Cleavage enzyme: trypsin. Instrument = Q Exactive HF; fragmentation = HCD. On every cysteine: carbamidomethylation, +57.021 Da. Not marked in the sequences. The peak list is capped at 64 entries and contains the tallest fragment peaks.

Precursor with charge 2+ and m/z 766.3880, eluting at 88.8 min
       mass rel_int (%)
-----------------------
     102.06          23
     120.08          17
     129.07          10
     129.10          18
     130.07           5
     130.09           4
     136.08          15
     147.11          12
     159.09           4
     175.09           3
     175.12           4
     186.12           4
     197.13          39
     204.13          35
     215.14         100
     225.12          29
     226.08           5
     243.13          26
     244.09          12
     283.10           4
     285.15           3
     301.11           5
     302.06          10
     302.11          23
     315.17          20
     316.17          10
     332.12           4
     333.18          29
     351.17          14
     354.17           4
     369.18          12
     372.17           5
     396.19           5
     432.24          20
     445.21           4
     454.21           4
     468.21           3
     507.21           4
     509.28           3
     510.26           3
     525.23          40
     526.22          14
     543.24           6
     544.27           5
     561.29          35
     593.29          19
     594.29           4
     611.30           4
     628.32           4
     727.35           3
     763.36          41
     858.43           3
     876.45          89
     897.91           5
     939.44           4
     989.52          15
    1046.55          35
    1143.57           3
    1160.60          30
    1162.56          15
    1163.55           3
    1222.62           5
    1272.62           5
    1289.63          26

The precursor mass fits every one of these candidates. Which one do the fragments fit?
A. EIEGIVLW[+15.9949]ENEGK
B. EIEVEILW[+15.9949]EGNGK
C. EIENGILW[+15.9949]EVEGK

Candidate C. A count of matched b and y ions gives 7 for A, 6 for B and 14 for C.

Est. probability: 90%
Annotation:
- 102.06: a1+
- 129.10: y1-H2O+
- 130.09: y1-NH3+
- 147.11: y1+
- 159.09: imm W
- 186.12: y2-H2O+
- 204.13: y2+
- 215.14: a2+
- 225.12: b2-H2O+
- 226.08: int. EN-H2O
- 243.13: b2+
- 244.09: int. EN
- 283.10: int. ENG-H2O
- 285.15: int. NGI
- 301.11: int. ENG
- 315.17: y3-H2O+
- 316.17: int. LW[+15.9949]
- 332.12: int. W[+15.9949]E
- 333.18: y3+
- 354.17: b3-H2O+
- 372.17: b3+
- 432.24: y4+
- 445.21: int. LW[+15.9949]E
- 468.21: b4-H2O+
- 525.23: b5-H2O+
- 526.22: b5-NH3+
- 543.24: b5+
- 544.27: int. LW[+15.9949]EV
- 561.29: y5+
- 763.36: y6+
- 858.43: y7-H2O+
- 876.45: y7+
- 989.52: y8+
- 1046.55: y9+
- 1143.57: y10-NH3+
- 1160.60: y10+
- 1272.62: y11-NH3+
- 1289.63: y11+